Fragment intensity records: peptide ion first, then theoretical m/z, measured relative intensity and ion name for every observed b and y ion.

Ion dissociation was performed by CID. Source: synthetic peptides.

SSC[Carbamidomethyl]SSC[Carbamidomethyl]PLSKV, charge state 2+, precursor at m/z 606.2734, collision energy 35
175.071 1 b2
246.181 30 y2
272.179 1 y5++
333.213 34 y3
335.102 5 b3
352.194 1 y6++
422.134 7 b4
439.226 1 y8++
446.297 4 y4
509.166 12 b5
519.241 100 y9++
543.350 67 y5
547.734 40 b10++
562.757 12 y10++
669.197 22 b6
703.381 20 y6
766.249 1 b7
790.413 22 y7
877.445 36 y8
879.333 40 b8
966.366 57 b9
1037.475 7 y9
1094.460 4 b10

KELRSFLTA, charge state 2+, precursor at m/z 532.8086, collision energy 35
191.103 13 y2
258.145 2 b2
264.169 1 b4++
304.187 1 y3
371.229 2 b3
381.219 2 b6++
404.240 1 y7++
437.761 44 b7++
451.255 1 y4
468.761 1 y8++
488.285 100 b8++
527.330 4 b4
614.362 2 b5
694.388 4 y6
761.430 7 b6
807.472 18 y7
874.515 28 b7
936.515 35 y8
975.562 1 b8

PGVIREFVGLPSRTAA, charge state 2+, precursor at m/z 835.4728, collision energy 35
254.150 6 b3
262.140 1 y3
367.234 4 b4
386.719 1 y8++
418.241 3 y4
436.253 1 y9++
478.272 9 b9++
505.273 3 y5
523.335 17 b5
534.814 1 b10++
574.309 1 y11++
583.340 2 b11++
602.326 53 y6
652.359 26 y12++
652.378 26 b6
704.907 34 b13++
708.902 7 y13++
715.410 16 y7
755.430 23 b14++
758.436 9 y14++
772.431 54 y8
786.946 8 y15++
790.949 54 b15++
871.500 27 y9
898.515 22 b8
955.536 18 b9
1018.568 38 y10
1068.620 100 b10
1147.611 38 y11
1165.673 2 b11
1252.705 5 b12
1303.712 2 y12
1408.806 1 b13
1515.864 1 y14

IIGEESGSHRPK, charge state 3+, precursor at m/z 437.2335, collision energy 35
147.113 1 y1
227.175 100 b2
244.166 2 y2
269.166 1 y4++
284.197 2 b3
341.193 1 y6++
384.709 14 y7++
400.267 1 y3
413.239 2 b4
449.230 14 y8++
455.717 1 b9++
533.767 30 b10++
537.326 1 y4
542.263 18 y10++
542.282 18 b5
582.294 1 b11++
598.805 100 y11++
624.358 1 y5
629.314 1 b6
681.379 1 y6
686.336 1 b7
768.411 1 y7
773.368 1 b8
897.454 1 y8
910.427 1 b9

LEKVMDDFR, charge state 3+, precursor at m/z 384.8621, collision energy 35
161.597 1 y2++
175.119 19 y1
186.118 1 b3++
219.111 1 y3++
235.652 1 b4++
243.134 16 b2
301.173 3 b5++
322.187 41 y2
342.145 5 y5++
358.686 16 b6++
371.229 3 b3
391.679 1 y6++
416.199 24 b7++
437.214 15 y3
455.726 100 y7++
470.297 4 b4
489.734 1 b8++
520.247 86 y8++
552.241 20 y4
601.338 3 b5
683.282 4 y5
716.365 1 b6
782.350 6 y6
831.392 1 b7

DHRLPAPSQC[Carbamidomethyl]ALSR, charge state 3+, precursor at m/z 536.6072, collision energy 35
175.119 4 y1
188.121 1 y3++
205.101 1 b3++
253.093 9 b2
261.643 1 b4++
262.151 7 y2
303.655 4 y5++
310.169 6 b5++
345.688 19 b6++
367.684 4 y6++
375.235 10 y3
394.214 12 b7++
409.194 5 b3
411.200 2 y7++
437.730 13 b8++
446.272 23 y4
459.727 100 y8++
495.245 6 y9++
501.759 24 b9++
522.278 21 b4
543.772 5 y10++
581.775 13 b10++
600.314 8 y11++
606.303 37 y5
617.293 10 b11++
619.331 2 b5
673.835 14 b12++
678.364 38 y12++
690.368 88 b6
717.351 8 b13++
734.361 18 y6
746.894 1 y13++
787.421 2 b7
821.393 16 y7
874.453 2 b8
918.446 15 y8
989.483 2 y9
1002.512 2 b9
1086.536 1 y10
1199.620 1 y11
1233.579 1 b11